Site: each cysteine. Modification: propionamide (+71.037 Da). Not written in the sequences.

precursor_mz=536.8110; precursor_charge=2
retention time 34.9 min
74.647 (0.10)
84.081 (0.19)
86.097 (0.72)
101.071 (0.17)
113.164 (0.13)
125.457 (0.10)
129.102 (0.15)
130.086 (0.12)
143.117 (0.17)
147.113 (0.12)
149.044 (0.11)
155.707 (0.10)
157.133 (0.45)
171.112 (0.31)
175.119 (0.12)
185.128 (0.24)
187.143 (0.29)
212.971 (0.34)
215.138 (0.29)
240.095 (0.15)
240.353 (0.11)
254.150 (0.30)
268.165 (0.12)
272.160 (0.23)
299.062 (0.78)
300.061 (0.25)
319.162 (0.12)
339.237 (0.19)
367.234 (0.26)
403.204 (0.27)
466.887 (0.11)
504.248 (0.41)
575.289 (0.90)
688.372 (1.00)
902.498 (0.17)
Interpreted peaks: immonium L/I at 86.097, a2 at 143.117, internal LA-CO at 157.133, b2 at 171.112, y1 at 175.119, internal LA at 185.128, internal TI-CO at 187.143, internal TI at 215.138, b3-H2O at 254.150, b3 at 272.160, b4-H2O at 367.234, y4 at 403.204, y5 at 504.248, y6 at 575.289, y7 at 688.372, y9 at 902.498
Assignment: VATILATGGNR
Est. probability: 99%
Close rivals: none close
Modifications: none
Formula: C45H81N15O15
Calculated monoisotopic mass: 1071.6037 Da
Explained intensity: 64%
Bond coverage: 7 of 10
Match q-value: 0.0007
Neutral mass: 1071.607 Da

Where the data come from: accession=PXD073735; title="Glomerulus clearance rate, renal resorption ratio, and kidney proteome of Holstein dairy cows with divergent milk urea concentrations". Sample species: Bos taurus. Experimental condition: strain: German Holstein; material: kidney cortex and medulla; medium: total mixed ration, 15% crude protein. Digestion: trypsin. The experiment used Q Exactive HF as its mass spectrometer.